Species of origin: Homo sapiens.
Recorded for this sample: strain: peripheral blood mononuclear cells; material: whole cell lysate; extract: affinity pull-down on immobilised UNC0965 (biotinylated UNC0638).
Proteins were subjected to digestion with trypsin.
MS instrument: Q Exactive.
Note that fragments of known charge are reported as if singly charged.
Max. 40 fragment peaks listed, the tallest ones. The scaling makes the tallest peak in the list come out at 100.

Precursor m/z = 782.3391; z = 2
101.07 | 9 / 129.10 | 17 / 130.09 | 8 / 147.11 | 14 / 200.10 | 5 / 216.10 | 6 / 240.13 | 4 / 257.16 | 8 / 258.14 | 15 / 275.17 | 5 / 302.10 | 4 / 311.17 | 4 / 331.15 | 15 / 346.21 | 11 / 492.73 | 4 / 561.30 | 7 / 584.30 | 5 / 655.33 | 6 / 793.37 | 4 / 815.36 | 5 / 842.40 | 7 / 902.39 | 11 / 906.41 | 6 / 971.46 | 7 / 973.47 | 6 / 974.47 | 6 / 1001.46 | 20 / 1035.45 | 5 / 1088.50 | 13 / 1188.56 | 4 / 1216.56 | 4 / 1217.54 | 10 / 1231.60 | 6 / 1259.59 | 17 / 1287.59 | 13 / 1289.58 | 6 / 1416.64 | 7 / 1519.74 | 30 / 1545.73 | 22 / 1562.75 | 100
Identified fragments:
302.10: b3
906.41: y7
971.46: y8-CH4SO
1035.45: y8
Ranking:
1. DGENLENNM(ox)ENLR (0.90)
Mods: oxidation on M9
Calculated mass: 1562.6631 Da
Precursor error: +0.4 ppm
Share of listed intensity explained: 5%
Bonds covered: 3 of 12
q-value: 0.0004
Species: Homo sapiens
Residues the ladder does not order: D1-E3, N4-L5, N7-R13